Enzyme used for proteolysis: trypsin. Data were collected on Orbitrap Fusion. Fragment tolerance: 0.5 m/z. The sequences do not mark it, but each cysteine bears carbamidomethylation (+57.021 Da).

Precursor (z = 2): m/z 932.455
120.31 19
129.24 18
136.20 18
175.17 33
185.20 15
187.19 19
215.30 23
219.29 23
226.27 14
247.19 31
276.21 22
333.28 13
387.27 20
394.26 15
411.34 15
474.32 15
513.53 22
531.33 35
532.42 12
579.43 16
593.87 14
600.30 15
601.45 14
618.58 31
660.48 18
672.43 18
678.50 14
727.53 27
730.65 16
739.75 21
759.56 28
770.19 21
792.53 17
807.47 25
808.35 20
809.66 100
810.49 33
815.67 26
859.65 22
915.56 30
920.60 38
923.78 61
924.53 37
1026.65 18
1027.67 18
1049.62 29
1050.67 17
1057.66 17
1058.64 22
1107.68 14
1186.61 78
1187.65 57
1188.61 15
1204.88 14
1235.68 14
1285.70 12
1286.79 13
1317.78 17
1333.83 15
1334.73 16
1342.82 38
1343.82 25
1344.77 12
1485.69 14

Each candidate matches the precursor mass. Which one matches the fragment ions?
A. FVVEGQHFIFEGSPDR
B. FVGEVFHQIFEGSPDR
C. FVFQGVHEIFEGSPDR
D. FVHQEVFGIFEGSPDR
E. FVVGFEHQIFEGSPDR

Result: C, FVFQGVHEIFEGSPDR.

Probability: 99%
Annotated peaks: 175.17 y1 +R; 387.27 y3 +PD; 474.32 y4 +S; 531.33 y5 +G; 807.47 y7 +FE; 920.60 y8 +I; 1049.62 y9 +E; 1186.61 y10 +H; 1285.70 y11 +V; 1342.82 y12 +G; 809.66 y14²⁺ +FQ; 247.19 b2 +FV; 394.26 b3 +F; 579.43 b5 +QG; 678.50 b6 +V; 1057.66 b9 +HEI; 1333.83 b11 +FE; 219.29 a2; 593.87 y10²⁺ or b10-H2O²⁺; 660.48 b6-H2O or y6; 923.78 p-H2O²⁺; 532.42 y5+i; 1050.67 y9+i; 1187.65 y10+i; 1343.82 y12+i